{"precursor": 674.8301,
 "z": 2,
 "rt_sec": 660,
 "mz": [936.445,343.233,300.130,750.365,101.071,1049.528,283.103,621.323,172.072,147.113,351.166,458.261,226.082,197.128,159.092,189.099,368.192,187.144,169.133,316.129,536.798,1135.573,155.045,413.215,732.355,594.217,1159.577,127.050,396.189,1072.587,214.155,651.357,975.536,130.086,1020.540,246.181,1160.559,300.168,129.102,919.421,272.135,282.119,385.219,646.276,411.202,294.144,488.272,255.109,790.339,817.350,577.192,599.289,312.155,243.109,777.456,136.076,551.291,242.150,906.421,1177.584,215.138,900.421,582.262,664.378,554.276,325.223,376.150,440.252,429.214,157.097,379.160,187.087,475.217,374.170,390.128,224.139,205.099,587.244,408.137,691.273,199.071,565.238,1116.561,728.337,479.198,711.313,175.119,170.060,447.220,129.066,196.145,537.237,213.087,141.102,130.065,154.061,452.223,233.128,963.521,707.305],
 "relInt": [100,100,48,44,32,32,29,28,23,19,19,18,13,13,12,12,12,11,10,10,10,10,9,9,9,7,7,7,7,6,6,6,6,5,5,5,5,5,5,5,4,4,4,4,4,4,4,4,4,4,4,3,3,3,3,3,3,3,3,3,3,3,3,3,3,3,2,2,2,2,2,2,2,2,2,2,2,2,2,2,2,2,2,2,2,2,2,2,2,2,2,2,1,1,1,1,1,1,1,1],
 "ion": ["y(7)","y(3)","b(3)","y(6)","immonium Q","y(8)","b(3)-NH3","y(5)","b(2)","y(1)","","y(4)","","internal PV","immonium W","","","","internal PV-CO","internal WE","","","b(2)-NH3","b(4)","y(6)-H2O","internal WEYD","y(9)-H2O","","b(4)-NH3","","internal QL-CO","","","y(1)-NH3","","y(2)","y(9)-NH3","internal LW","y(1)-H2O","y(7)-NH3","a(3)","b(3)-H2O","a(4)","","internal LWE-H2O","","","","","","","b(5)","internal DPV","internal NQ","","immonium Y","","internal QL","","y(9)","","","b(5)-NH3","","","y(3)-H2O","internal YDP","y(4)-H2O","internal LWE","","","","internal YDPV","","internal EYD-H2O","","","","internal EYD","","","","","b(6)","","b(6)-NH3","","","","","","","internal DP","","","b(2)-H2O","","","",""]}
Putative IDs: {"GNQLWEYDPVK": "99%"}
Chemical formula: C62H89N15O19; Precursor mass error: -0.2 ppm; Bond coverage: 9 of 10; Residues the ladder does not order: G1-N2

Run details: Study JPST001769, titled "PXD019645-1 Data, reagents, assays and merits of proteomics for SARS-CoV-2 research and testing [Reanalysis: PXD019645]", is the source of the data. Protease for the digest: trypsin. The mass spectrometer was Orbitrap Fusion Lumos.